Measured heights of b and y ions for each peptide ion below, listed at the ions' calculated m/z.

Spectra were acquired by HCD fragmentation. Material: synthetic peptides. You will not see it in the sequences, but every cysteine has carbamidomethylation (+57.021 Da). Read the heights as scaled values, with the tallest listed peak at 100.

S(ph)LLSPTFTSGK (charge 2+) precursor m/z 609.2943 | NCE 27
	824.415 100 [y8]
	737.383 54 [y7]
	937.499 18 [y9]
	394.174 16 [b3]
	281.090 11 [b2]
	147.113 10 [y1]
	369.195 8 [y7 2+]
	412.711 6 [y8 2+]
	481.206 4 [b4]
	291.166 3 [y3]
	392.214 3 [y4]
	204.134 2 [y2]

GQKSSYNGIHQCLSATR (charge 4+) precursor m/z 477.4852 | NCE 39
	434.236 100 [y4]
	175.119 52 [y1]
	347.204 40 [y3]
	835.409 40 [y7]
	486.738 36 [y8 2+]
	707.350 36 [y6]
	276.167 24 [y2]
	972.468 21 [y8]
	547.320 19 [y5]
	186.087 14 [b2]
	488.246 10 [b5]
	571.790 8 [y10 2+]
	600.791 7 [b11 2+]
	536.762 6 [b10 2+]
	628.812 6 [y11 2+]
	651.310 5 [b6]
	314.182 3 [b3]
	401.214 3 [b4]
	797.376 3 [y14 2+]

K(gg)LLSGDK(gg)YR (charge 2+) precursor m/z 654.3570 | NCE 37
	952.485 100 [y7]
	839.401 72 [y6]
	1065.569 36 [y8]
	580.320 24 [y3]
	752.369 21 [y5]
	469.313 13 [b3]
	175.119 11 [y1]
	356.229 9 [b2]
	338.182 4 [y2]
	695.347 4 [y4]
	556.345 1 [b4]

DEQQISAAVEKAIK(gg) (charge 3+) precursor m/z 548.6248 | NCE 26
	261.156 100 [y1]
	702.414 86 [y5]
	245.077 82 [b2]
	801.483 57 [y6]
	515.798 55 [y9 2+]
	700.399 50 [y12 2+]
	572.340 47 [y10 2+]
	501.194 46 [b4]
	636.370 45 [y11 2+]
	872.520 40 [y7]
	373.135 39 [b3]
	1030.589 37 [y9]
	614.278 28 [b5]
	843.384 24 [b8]
	374.240 19 [y2]
	401.245 18 [y6 2+]
	573.372 18 [y4]
	943.557 18 [y8]
	436.764 14 [y7 2+]
	445.277 12 [y3]
	472.282 12 [y8 2+]
	635.817 12 [b12 2+]
	772.347 9 [b7]
	701.310 8 [b6]
	942.453 6 [b9]
	1270.627 5 [b12]
	131.081 3 [y1 2+]

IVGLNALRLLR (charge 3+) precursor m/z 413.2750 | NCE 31
	513.333 100 [y9 2+]
	562.867 44 [y10 2+]
	175.119 7 [y1]
	213.160 4 [b2]
	428.280 2 [y7 2+]
	484.822 2 [y8 2+]
	401.287 1 [y3]

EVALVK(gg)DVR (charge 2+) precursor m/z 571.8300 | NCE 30
	730.421 100 [y5]
	631.352 91 [y4]
	914.542 77 [y7]
	843.505 47 [y6]
	300.155 33 [b3]
	229.118 32 [b2]
	389.214 22 [y3]
	422.256 22 [y6 2+]
	365.714 20 [y5 2+]
	274.187 19 [y2]
	457.775 17 [y7 2+]
	175.119 14 [y1]
	413.239 12 [b4]
	512.308 3 [b5]
	316.180 2 [y4 2+]
	507.309 2 [y8 2+]

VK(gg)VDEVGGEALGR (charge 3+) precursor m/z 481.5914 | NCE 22
	659.347 100 [y7]
	685.352 86 [b5]
	416.262 55 [y4]
	784.420 36 [b6]
	602.326 29 [y6]
	345.224 25 [y3]
	232.140 21 [y2]
	330.177 19 [y7 2+]
	545.304 18 [y5]
	841.441 13 [b7]
	514.256 10 [b9 2+]
	379.711 9 [y8 2+]
	898.463 9 [b8]
	301.666 7 [y6 2+]
	392.714 7 [b6 2+]
	343.179 5 [b5 2+]
	421.224 5 [b7 2+]
	449.735 5 [b8 2+]
	342.214 4 [b2]
	273.156 3 [y5 2+]
	556.309 3 [b4]
	1027.505 3 [b9]
	1098.543 3 [b10]
	441.282 2 [b3]
	444.233 2 [y9 2+]
	549.775 2 [b10 2+]
	551.280 2 [y11 2+]
	758.416 2 [y8]
	208.634 1 [y4 2+]

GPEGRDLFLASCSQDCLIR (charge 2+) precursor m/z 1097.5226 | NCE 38
	561.318 100 [y4]
	175.119 55 [y1]
	955.964 37 [y16 2+]
	612.274 30 [b6]
	1209.535 24 [y10]
	985.510 17 [b9]
	1138.498 17 [y9]
	1056.547 16 [b10]
	1322.619 16 [y11]
	1633.728 15 [b15]
	1469.688 13 [y12]
	872.426 12 [b8]
	155.081 10 [b2]
	497.247 10 [b5]
	1582.772 10 [y13]
	725.358 8 [b7]
	1051.466 8 [y8]
	284.124 7 [b3]
	288.203 7 [y2]
	676.345 7 [y5]
	401.287 6 [y3]
	891.435 6 [y7]
	1143.579 6 [b11]
	1697.799 5 [y14]
	804.403 3 [y6]
	1303.610 3 [b12]
	572.293 2 [b11 2+]
	1020.485 2 [y17 2+]

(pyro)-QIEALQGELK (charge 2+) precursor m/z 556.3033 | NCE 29
	425.203 100 [b4]
	354.166 95 [b3]
	574.320 88 [y5]
	446.261 83 [y4]
	687.404 81 [y6]
	758.441 62 [y7]
	225.123 40 [b2]
	147.113 31 [y1]
	260.197 28 [y2]
	538.287 19 [b5]
	887.483 14 [y8]
	723.367 7 [b7]
	344.205 4 [y6 2+]
	389.239 4 [y3]
	287.663 3 [y5 2+]